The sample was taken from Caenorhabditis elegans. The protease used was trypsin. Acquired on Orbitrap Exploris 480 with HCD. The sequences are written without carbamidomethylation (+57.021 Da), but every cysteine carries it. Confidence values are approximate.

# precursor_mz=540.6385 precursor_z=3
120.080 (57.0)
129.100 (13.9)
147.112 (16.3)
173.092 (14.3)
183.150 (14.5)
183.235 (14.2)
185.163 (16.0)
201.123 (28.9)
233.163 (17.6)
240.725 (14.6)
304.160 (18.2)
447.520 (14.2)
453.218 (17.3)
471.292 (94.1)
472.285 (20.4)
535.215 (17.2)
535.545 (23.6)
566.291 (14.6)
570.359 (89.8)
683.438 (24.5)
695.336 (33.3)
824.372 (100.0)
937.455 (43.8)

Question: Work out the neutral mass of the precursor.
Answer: 1618.894 Da, obtained as 3 × (m/z − 1.00728).

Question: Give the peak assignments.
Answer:
147.112	y1 +K
471.292	y5
570.359	y6 +V
683.438	y7 +I
566.291	b5
695.336	b6 +E
824.372	b7 +E
937.455	b8 +I
129.100	y1-H2O
201.123	a2

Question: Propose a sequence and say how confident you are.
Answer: DLSHIEEIIVGGPIK - 0.99

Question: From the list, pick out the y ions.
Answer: y1, y5, y6 and y7.